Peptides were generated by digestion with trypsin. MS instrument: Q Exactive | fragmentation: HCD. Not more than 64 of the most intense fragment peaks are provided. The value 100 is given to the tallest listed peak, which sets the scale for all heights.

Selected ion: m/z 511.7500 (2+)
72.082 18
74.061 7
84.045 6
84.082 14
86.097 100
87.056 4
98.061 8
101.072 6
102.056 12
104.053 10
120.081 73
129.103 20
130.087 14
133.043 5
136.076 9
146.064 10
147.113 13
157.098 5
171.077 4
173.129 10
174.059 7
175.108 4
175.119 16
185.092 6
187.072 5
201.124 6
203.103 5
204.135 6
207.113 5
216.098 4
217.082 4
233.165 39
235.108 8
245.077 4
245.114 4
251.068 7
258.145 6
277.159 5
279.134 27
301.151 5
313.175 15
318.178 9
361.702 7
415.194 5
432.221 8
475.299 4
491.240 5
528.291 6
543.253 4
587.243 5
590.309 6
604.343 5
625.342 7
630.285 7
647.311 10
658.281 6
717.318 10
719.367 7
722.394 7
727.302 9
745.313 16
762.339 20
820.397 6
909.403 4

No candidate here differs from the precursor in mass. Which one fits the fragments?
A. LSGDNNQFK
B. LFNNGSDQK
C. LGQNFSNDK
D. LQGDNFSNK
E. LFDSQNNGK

Choose E, LFDSQNNGK.

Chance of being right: 99%
Annotation: {"imm. Q-NH3": 84.05, "imm. K-NH3": 84.08, "imm. L/I": 86.10, "imm. N": 87.06, "imm. Q": 101.07, "imm. F": 120.08, "y1-H2O": 129.10, "y1-NH3": 130.09, "y1": 147.11, "y2": 204.14, "int. SQ": 216.10, "a2": 233.17, "y3-NH3": 301.15, "y3": 318.18, "y4-NH3": 415.19, "y4": 432.22, "y5-NH3": 543.25, "y6-NH3": 630.29, "y6": 647.31, "y7-NH3": 745.31, "y7": 762.34, "y8": 909.40}